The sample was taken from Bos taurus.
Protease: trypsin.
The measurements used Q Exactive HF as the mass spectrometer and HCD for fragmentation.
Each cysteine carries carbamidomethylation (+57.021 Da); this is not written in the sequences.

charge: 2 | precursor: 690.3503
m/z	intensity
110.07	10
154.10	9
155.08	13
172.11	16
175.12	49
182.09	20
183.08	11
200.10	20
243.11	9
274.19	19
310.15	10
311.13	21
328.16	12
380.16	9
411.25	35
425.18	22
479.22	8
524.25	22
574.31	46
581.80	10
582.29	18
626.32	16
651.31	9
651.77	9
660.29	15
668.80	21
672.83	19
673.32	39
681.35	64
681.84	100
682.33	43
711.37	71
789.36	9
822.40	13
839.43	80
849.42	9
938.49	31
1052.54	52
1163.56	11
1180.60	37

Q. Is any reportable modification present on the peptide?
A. No modification to report.

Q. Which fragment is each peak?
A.
y1 +R: 175.12
y2 +V: 274.19
y3 +H: 411.25
y4 +Y: 574.31
y5 +H: 711.37
y6 +Q: 839.43
y7 +V: 938.49
y8 +N: 1052.54
y9 +Q: 1180.60
y10++ +A: 626.32
b2 +QA: 200.10
b3 +Q: 328.16
y6-NH3: 822.40
y9-NH3: 1163.56
y9-NH3++: 582.29
b2-H2O: 182.09
b2-NH3: 183.08
b3-H2O: 310.15
b3-NH3: 311.13
b4-NH3: 425.18
b5-NH3: 524.25
b6-H2O: 651.31
b7-NH3: 789.36
a2: 172.11
precursor-H2O++: 681.35
precursor-NH3++: 681.84
internal-QN: 243.11
H immonium: 110.07

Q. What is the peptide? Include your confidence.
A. QAQNVQHYHVR
Conf.: secure

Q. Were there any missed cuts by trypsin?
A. Zero.